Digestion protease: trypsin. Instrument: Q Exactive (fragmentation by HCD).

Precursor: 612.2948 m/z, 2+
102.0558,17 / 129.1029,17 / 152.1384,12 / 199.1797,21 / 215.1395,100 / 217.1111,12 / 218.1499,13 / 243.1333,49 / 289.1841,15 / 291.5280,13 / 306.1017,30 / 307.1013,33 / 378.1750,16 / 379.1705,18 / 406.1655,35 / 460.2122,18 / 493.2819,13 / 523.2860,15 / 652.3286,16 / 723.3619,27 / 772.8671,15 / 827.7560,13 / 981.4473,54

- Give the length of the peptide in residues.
  Length: 11 residues.

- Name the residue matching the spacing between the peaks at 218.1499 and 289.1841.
  The residue mass of alanine (A) is 71.0371, which matches the gap of 71.0342.

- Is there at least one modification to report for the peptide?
  Nope.

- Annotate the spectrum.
  * 215.1395 = a2+
* 981.4473 = y9+
* 243.1333 = b2+
* 723.3619 = y7+
* 129.1029 = y1-H2O+
* 102.0558 = Imm-E
* 652.3286 = y6+
* 289.1841 = y3+
* 523.2860 = y5+
* 218.1499 = y2+

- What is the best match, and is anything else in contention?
  LEEEAEYAAAK
Conf.: 99%

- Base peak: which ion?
  Peak at m/z 215.1395, assigned a2+: the first 2 residues (LE), charge 1+, minus CO.

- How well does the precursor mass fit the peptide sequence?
  The mass error is +2.7 ppm, as the calculated m/z is 612.2932.

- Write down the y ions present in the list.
  y2, y3, y5, y6, y7 and y9.